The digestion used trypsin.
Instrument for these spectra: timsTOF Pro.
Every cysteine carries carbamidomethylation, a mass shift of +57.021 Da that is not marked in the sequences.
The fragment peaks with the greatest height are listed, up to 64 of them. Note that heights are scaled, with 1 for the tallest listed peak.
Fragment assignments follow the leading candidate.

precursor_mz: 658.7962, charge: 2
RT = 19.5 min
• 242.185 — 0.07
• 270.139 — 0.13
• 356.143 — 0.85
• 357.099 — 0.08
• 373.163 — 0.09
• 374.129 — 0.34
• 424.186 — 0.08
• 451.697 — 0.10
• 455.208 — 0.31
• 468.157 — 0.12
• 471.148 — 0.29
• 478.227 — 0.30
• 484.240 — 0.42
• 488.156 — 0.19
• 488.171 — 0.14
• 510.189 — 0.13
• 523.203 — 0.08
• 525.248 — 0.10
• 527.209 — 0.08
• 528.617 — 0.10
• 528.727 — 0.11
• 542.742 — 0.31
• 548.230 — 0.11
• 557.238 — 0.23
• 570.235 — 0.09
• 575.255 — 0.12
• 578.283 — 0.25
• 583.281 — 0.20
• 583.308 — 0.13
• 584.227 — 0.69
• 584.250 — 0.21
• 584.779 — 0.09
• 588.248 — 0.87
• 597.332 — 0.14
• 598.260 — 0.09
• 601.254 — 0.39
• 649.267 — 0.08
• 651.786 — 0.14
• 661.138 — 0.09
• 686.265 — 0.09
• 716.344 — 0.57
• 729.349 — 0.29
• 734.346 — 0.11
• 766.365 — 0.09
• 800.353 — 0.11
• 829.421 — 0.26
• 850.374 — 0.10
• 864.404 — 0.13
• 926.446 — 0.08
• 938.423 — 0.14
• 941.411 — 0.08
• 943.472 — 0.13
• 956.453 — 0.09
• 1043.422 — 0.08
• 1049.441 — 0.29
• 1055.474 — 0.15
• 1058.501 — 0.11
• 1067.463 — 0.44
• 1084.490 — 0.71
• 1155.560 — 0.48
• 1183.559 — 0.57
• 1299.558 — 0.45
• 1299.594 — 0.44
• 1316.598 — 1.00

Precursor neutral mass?
The expression (m/z − 1.00728) × 2 evaluates to 1315.578 Da.

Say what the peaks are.
internal-LK 242.185
internal-PEE 356.143
b4-NH3 357.099
b4 374.129
internal-PEEV 455.208
b5-NH3 471.148
b9(2+) 478.227
internal-KPEE 484.240
b5 488.171
b10(2+) 542.742
y5-H2O 570.235
b11-H2O(2+) 583.281
b6-NH3 584.227
y5 588.248
b6 601.254
y6 716.344
b7 729.349
y7 829.421
y8-NH3 926.446
b9-NH3 938.423
y8 943.472
y9 1058.501
b10-NH3 1067.463
b10 1084.490
a11 1155.560
b11 1183.559
p 1316.598

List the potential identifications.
{"SGNDNLKPEEVD": "99%"}